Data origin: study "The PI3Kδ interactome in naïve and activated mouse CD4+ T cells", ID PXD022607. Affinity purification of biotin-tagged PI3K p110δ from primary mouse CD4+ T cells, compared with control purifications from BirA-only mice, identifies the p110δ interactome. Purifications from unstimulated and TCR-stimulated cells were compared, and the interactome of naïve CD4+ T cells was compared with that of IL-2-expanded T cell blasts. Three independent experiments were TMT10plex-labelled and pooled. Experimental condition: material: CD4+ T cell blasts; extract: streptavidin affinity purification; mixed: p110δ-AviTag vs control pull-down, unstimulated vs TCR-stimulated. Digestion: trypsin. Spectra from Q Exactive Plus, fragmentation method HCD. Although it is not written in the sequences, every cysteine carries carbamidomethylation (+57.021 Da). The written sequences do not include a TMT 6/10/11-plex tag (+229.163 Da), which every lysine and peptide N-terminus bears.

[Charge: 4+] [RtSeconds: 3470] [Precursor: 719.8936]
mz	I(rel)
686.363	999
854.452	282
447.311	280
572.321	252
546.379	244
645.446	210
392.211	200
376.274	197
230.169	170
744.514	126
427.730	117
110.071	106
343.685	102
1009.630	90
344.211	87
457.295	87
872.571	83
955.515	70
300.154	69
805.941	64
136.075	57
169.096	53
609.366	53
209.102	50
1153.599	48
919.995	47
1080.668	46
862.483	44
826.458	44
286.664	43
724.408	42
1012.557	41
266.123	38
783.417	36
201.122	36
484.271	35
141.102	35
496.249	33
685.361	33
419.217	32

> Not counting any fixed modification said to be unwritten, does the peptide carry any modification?
No, nothing to report.

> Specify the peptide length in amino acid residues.
22 amino acid residues.

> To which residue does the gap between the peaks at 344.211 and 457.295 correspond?
The step is 113.084; leucine or isoleucine (L/I) has residue mass 113.084 and matches it.

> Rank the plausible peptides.
NIDNPAIADIYTEHAHQVVVAK [0.99]

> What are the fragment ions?
376.274 [y1], 447.311 [y2], 546.379 [y3], 645.446 [y4], 744.514 [y5], 872.571 [y6], 1009.630 [y7], 1080.668 [y8], 609.366 [y9²⁺], 724.408 [y11²⁺], 805.941 [y12²⁺], 862.483 [y13²⁺], 919.995 [y14²⁺], 955.515 [y15²⁺], 344.211 [b1], 457.295 [b2], 572.321 [b3], 686.363 [b4], 783.417 [b5], 854.452 [b6], 1153.599 [b9], 826.458 [a6], 141.102 [int(PA-CO)], 169.096 [int(PA)], 209.102 [int(HA)], 266.123 [int(HQ)], 300.154 [int(IAD)], 110.071 [H immonium], 136.075 [Y immonium], 230.169 [cleaved tag]

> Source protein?
WD repeat-containing protein 1 (Wdr1, O88342), residues 44 to 65.

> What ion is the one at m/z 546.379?
m/z 546.379 is identified as y3, representing the last 3 residues (VAK), charge 1+.

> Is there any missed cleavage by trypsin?
Missed sites: 0.

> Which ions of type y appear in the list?
y1, y2, y3, y4, y5, y6, y7, y8, y9, y11, y12, y13, y14 and y15.